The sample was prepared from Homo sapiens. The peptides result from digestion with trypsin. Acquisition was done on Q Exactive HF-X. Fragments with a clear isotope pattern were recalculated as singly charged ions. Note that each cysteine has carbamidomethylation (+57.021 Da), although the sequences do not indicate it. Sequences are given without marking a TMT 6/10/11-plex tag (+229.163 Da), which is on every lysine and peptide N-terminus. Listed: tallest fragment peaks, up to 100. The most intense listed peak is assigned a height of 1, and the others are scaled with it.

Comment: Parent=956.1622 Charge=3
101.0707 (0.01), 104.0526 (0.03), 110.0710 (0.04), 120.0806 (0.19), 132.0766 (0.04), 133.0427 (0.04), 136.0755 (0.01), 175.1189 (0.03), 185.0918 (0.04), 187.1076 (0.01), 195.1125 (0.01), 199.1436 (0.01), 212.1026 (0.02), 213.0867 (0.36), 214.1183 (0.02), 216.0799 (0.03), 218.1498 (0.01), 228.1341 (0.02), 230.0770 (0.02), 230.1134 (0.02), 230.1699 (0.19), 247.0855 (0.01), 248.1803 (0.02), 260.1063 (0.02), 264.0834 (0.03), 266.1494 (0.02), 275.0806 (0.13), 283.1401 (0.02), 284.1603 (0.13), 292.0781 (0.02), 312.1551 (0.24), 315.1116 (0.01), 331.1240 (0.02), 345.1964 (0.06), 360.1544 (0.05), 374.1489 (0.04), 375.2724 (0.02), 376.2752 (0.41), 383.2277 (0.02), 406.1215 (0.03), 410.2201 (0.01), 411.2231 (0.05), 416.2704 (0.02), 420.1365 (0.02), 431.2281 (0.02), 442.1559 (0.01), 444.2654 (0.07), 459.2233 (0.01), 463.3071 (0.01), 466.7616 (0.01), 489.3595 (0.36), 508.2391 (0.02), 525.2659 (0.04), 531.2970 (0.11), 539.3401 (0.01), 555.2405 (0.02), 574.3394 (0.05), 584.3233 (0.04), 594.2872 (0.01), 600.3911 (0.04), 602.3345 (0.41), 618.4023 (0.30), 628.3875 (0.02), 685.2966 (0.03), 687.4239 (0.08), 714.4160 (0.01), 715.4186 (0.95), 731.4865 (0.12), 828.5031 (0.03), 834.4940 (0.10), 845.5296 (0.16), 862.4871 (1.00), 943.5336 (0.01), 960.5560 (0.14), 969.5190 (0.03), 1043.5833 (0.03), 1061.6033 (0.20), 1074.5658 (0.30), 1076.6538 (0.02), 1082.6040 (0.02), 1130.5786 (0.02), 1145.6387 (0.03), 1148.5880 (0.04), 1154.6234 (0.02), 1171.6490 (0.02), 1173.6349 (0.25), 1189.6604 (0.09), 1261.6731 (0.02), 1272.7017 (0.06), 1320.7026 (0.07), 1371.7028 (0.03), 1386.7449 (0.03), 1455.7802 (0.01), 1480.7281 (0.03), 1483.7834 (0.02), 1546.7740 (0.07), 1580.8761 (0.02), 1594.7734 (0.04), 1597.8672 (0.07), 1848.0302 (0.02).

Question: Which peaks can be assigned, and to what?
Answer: y1 +K at 376.28 | y2 +L at 489.36 | y3 +E at 618.40 | y4 +L at 731.49 | y5 +N at 845.53 | y6 +D at 960.56 | y7 +T at 1061.60 | y8 +Q at 1189.66 | y9 +M at 1320.70 | y10 +C at 1480.73 | y11 +N at 1594.77 | b1 +D at 345.20 | b2 +V at 444.27 | b3 +S at 531.30 | b4 +A at 602.33 | b5 +L at 715.42 | b6 +F at 862.49 | b8 +PD at 1074.57 | b9 +V at 1173.63 | b10 +V at 1272.70 | b11 +N at 1386.74 | b12 +C at 1546.77 | y3-18 at 600.39 | y5-17 at 828.50 | y6-17 at 943.53 | y7-18 at 1043.58 | y8-18 at 1171.65 | b4-18 at 584.32 | a2 at 416.27 | a4 at 574.34 | a5 at 687.42 | a6 at 834.49 | a9 at 1145.64 | PD-28 internal at 185.09 | VS internal at 187.11 | VV internal at 199.14 | QT-18 internal at 212.10 | PD internal at 213.09 | VN internal at 214.12 | NL internal at 228.13 | DN internal at 230.08 | QT internal at 230.11 | NC-28 internal at 247.09 | MQ internal at 260.11 | CM-28 internal at 264.08 | NC internal at 275.08 | CM internal at 292.08 | PDV internal at 312.16 | TDN internal at 331.12 | FPD internal at 360.15 | VNC internal at 374.15 | NCM internal at 406.12 | PDVV internal at 411.22 | CMQ internal at 420.14 | FPDV internal at 459.22 | PDVVN internal at 525.27 | PDVVNC internal at 685.30 | imm(Q) at 101.07 | imm(M) at 104.05 | imm(F) at 120.08 | imm(C(cam)) at 133.04 | tag ion at 230.17

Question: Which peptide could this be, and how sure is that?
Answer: DVSALFPDVVNCMQTDNLELK (confidence 99%)

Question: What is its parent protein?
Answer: AP-1 complex subunit beta-1 (AP1B1, Q10567), residues 46 to 66.

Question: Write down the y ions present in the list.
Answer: y1, y2, y3, y4, y5, y6, y7, y8, y9, y10 and y11.